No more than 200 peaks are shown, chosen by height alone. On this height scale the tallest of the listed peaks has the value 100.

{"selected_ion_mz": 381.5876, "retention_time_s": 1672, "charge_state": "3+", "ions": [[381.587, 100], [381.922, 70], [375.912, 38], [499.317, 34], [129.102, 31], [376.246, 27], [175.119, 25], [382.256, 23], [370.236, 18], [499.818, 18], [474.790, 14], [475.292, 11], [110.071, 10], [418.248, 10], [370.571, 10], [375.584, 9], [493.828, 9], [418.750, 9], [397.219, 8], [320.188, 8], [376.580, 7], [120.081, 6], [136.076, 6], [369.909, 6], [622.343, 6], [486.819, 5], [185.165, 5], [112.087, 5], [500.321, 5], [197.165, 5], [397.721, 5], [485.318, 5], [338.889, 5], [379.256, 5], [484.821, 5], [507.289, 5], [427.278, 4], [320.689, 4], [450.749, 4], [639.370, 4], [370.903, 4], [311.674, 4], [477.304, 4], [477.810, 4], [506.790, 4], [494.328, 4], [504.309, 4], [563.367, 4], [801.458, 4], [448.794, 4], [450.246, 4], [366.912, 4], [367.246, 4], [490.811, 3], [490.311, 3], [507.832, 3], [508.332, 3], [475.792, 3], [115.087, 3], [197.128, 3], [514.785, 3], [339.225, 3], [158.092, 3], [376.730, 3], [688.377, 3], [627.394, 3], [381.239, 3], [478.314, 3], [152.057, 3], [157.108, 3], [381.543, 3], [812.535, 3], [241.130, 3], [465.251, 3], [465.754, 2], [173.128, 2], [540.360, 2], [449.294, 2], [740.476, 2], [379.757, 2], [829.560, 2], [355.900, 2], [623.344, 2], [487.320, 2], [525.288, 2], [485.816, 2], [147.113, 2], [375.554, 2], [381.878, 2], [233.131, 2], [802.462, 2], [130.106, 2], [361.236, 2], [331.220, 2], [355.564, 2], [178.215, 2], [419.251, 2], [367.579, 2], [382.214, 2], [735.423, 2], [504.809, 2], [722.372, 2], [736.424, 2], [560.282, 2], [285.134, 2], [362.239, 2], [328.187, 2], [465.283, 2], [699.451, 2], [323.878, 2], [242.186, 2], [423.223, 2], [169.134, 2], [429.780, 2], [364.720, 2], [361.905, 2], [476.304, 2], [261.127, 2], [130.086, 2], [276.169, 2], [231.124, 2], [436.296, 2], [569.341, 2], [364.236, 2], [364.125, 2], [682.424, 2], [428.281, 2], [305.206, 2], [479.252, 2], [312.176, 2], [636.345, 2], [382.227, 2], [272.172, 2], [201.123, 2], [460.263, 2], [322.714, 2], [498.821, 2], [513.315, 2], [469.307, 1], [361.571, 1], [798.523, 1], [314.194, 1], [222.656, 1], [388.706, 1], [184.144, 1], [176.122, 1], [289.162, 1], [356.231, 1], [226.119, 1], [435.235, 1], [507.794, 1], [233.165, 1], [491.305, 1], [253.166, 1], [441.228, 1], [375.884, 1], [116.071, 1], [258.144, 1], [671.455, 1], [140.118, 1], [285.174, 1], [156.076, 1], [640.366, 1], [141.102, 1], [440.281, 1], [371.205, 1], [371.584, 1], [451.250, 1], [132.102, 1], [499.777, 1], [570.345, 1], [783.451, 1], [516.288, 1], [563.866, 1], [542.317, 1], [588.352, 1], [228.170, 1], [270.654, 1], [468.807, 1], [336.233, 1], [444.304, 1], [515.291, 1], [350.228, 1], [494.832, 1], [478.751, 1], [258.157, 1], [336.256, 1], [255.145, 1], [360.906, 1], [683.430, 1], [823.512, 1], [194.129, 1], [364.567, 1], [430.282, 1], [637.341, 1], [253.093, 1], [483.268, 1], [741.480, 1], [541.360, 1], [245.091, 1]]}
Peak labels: 175.119 [y1]; 331.220 [y2]; 444.304 [y3]; 222.656 [y3 2+]; 322.714 [y5 2+]; 379.256 [y6 2+]; 305.206 [y7 3+]; 507.832 [y8 2+]; 338.889 [y8 3+]; 699.451 [b6]; 350.228 [b6 2+]; 812.535 [b7]; 484.821 [b8 2+]; 157.108 [y1-H2O]; 158.092 [y1-NH3]; 314.194 [y2-NH3]; 427.278 [y3-NH3]; 540.360 [y4-NH3]; 627.394 [y5-NH3]; 740.476 [y6-NH3]; 448.794 [y7-NH3 2+]; 498.821 [y8-H2O 2+]; 499.317 [y8-NH3 2+]; 569.341 [b5-NH3]; 285.174 [b5-NH3 2+]; 682.424 [b6-NH3]; 476.304 [b8-NH3 2+]; 671.455 [a6]; 375.584 [parent-H2O 3+]; 375.912 [parent-NH3 3+]; 381.587 [parent 3+]; 112.087 [immonium R-NH3]; 176.122 [y1 isotope]; 339.225 [y8 3+ isotope]; 376.246 [parent-NH3 3+ isotope]; 376.580 [parent-NH3 3+ 2nd isotope]; 379.757 [y6 2+ isotope]; 381.922 [parent 3+ isotope]; 382.256 [parent 3+ 2nd isotope]; 428.281 [y3-NH3 isotope]; 449.294 [y7-NH3 2+ isotope]; 485.318 [b8 2+ isotope]; 485.816 [b8 2+ 2nd isotope]; 499.818 [y8-NH3 2+ isotope]; 500.321 [y8-NH3 2+ 2nd isotope]; 508.332 [y8 2+ isotope]; 541.360 [y4-NH3 isotope]; 570.345 [b5-NH3 isotope]; 683.430 [b6-NH3 isotope]; 741.480 [y6-NH3 isotope]
Ranked matches:
1. KTRLSLIRR	99%
Elemental formula: C49H95N19O12; Calculated mass: 1141.7408 Da; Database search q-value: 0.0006; Organism: Homo sapiens; Precursor neutral mass: 1141.741 Da; Order taken from the database: S5-L6

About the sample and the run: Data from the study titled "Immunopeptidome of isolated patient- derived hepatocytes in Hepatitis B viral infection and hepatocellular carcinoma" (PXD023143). The biological source of the sample is Homo sapiens. The sample: extract: HLA-I bound peptides (immunoprecipitation). Prep note: protease digestion skipped. Peptides were fragmented with HCD and the spectra were recorded on Orbitrap Fusion Lumos.